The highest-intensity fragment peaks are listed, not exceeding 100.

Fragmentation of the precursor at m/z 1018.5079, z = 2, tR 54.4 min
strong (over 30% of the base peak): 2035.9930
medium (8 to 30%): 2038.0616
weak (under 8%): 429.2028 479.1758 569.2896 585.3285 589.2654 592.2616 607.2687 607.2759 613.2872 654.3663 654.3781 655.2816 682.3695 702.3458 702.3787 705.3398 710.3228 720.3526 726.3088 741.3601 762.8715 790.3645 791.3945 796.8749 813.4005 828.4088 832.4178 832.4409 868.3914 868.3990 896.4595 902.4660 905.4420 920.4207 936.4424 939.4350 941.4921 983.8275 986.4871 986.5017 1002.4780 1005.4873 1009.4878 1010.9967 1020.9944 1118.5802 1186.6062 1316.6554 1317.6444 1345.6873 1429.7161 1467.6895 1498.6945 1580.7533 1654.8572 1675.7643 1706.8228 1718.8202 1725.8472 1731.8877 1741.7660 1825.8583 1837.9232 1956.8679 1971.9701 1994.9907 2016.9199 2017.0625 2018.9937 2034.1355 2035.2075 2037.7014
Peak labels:
2035.9930,p
828.4088,y(8)
720.3526,b(6)
1009.4878,p-18^2+
1429.7161,y(13)
936.4424,b(17)-18^2+
986.5017,p-64^2+
607.2687,b(5)
941.4921,y(9)
589.2654,b(5)-18
832.4178,y(15)^2+
702.3458,b(6)-18
1316.6554,y(12)
Peptide: EKDAYILDM(ox)LSSYLSSGK (strong, 90%)
Calculated monoisotopic mass: 2034.9820 Da; Intensity explained: 53%; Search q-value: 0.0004

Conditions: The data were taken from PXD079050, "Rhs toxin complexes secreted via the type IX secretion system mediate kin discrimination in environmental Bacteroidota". Sample organism: Chryseobacterium nematophagum. Recorded for this sample: material: culture supernatant (secreted proteins); time: overnight culture; extract: TCA precipitation. The proteins had been digested by trypsin. Instrument | timsTOF HT.